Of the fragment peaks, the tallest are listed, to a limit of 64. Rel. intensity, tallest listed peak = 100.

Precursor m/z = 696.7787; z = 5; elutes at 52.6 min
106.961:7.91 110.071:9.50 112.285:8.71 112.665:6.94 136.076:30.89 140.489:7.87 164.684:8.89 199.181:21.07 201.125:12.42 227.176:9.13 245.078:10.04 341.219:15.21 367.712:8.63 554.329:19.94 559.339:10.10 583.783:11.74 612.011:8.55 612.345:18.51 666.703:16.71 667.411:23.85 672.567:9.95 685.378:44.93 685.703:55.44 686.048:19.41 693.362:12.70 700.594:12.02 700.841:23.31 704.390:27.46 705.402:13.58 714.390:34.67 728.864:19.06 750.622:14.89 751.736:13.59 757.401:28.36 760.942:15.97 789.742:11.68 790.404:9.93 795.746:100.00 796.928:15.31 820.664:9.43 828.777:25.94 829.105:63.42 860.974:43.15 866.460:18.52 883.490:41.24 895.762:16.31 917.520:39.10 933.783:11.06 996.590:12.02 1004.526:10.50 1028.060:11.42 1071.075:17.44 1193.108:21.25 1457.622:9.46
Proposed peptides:
1) LINVNITDIVDESGYIEALGKEAAAHAINAARK, probability 90%
Mods: none
Chemical formula: C152H251N43O50
Calculated mass: 3478.8420 Da
Mass error: +4.3 ppm
Bond coverage: 15 of 32
Source protein: Band 7 protein (Celly_1033, F0REQ7)
Location: 180-212
Taxon: Cellulophaga lytica
Measured neutral mass: 3478.857 Da
Residues the ladder does not order: V4-N5, T7-D8, G14-Y15, E17-A18, G20-I28, N29-K33
Fragment ions: 110.071: imm. H, 136.076: imm. Y, 199.181: a2, 227.176: b2, 245.078: internal DE, 341.219: b3, 554.329: b5, 559.339: y5, 612.011: y18+++, 612.345: y18+++ isotope, 667.411: b6, 685.378: y20+++, 693.362: precursor-NH3^5, 704.390: y14++, 714.390: y21+++, 757.401: y22+++, 760.942: y15++, 795.746: y23+++, 828.777: y24+++, 829.105: y24+++ isotope, 860.974: y17++, 866.460: y25+++, 883.490: b8, 917.520: y18++, 996.590: b9, 1071.075: y21++, 1193.108: y23++

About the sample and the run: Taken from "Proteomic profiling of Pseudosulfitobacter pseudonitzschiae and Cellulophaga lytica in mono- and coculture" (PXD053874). The study's record names Cellulophaga lytica and Pseudosulfitobacter pseudonitzschiae. enzyme=trypsin. These are HCD spectra acquired on Orbitrap Exploris 480.